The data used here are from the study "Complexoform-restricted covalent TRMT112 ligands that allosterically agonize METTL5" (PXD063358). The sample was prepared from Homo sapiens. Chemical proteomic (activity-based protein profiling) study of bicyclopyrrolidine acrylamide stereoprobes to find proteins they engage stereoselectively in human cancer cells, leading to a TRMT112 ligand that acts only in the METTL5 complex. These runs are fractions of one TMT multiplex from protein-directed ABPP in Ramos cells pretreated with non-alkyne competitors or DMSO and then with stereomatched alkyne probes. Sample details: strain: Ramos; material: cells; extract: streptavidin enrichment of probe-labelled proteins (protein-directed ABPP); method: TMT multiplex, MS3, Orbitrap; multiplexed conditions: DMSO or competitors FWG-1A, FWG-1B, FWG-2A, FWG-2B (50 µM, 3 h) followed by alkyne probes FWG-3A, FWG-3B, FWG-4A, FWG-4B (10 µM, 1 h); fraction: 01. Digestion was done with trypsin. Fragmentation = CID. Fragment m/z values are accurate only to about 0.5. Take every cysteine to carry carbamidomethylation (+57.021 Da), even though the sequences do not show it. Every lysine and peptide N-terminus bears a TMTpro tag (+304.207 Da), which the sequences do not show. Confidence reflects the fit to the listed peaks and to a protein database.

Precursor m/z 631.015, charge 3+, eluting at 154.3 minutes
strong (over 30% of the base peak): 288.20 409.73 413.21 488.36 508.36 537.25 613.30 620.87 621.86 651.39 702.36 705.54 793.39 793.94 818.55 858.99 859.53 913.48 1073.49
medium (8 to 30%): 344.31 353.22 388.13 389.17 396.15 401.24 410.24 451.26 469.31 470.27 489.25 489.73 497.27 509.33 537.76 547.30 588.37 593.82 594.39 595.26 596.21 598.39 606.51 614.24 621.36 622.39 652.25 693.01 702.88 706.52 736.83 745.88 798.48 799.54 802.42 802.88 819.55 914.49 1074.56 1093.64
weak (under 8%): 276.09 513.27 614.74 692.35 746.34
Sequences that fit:
- SITVICDFYSLIR 0.99
Calculated monoisotopic mass: 1890.0246 Da | Explained intensity: 58% | Cleavages seen: 10 of 12 | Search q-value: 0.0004 | From protein: Inactive hydroxysteroid dehydrogenase-like protein 1 (HSDL1, Q3SXM5) | Residues: 37-49 | Organism: Homo sapiens | Neutral mass: 1890.023 Da | Order not fixed by the main ion series: S1-T3
What each peak is: 705.54 [b4], 858.99 [b12²⁺], 488.36 [y4], 793.39 [b11-H2O²⁺], 818.55 [b5], 651.39 [y5], 620.87 [b8²⁺], 1073.49 [y8], 288.20 [y2], 702.36 [b9²⁺], 537.25 [y8²⁺], 913.48 [y7], 401.24 [y3], 745.88 [b10²⁺], 489.73 [b6²⁺], 593.82 [y9²⁺], 914.49 [y7+i], 547.30 [b7²⁺], 1074.56 [y8+i], 606.51 [b3], 489.25 [y4+i], 706.52 [b4+i], 588.37 [b3-H2O], 798.48 [y6], 736.83 [b10-H2O²⁺], 819.55 [b5+i], 470.27 [y4-H2O], 802.42 [b11²⁺], 1093.64 [b7], 652.25 [y5+i]